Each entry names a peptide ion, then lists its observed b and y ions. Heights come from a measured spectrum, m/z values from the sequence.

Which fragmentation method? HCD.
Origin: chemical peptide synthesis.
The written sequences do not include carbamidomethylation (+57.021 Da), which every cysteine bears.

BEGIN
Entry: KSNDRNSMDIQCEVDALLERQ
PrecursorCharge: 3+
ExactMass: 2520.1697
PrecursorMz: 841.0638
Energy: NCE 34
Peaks
147.076 : 37 y_1
303.178 : 22 y_2
432.220 : 18 y_3
445.204 : 6 b_4
467.214 : 5 b_8 2+
524.727 : 100 b_9 2+
545.304 : 39 y_4
581.269 : 22 b_10 2+
645.299 : 27 b_11 2+
658.388 : 25 y_5
715.348 : 9 b_6
725.314 : 12 b_12 2+
729.425 : 80 y_6
789.835 : 13 b_13 2+
844.452 : 91 y_7
896.883 : 12 b_15 2+
933.421 : 8 b_8
943.521 : 52 y_8
1038.994 : 5 y_17 2+
1048.448 : 65 b_9
1072.563 : 33 y_9
1153.529 : 6 y_19 2+
1161.532 : 25 b_10
1197.045 : 10 y_20 2+
1232.594 : 39 y_10
1289.590 : 10 b_11
1360.653 : 10 y_11
END

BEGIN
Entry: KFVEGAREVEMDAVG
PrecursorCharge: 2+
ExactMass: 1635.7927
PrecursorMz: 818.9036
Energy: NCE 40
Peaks
175.108 : 53 y_2
276.171 : 53 b_2
375.239 : 34 b_3
459.246 : 26 b_8 2+
573.301 : 45 b_10 2+
638.821 : 15 b_11 2+
696.335 : 48 b_12 2+
788.441 : 17 b_7
917.484 : 19 b_8
1016.552 : 15 b_9
1133.526 : 39 y_11
1145.595 : 40 b_10
1262.568 : 16 y_12
1361.637 : 25 y_13
1391.662 : 100 b_12
END

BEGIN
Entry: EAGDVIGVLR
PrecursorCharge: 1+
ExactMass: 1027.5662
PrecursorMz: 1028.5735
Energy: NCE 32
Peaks
175.119 : 36 y_1
288.203 : 4 y_2
373.135 : 12 b_4
387.271 : 3 y_3
444.293 : 9 y_4
472.204 : 18 b_5
557.377 : 6 y_5
585.288 : 7 b_6
642.309 : 9 b_7
656.445 : 100 y_6
741.378 : 6 b_8
771.472 : 3 y_7
899.531 : 21 y_9
END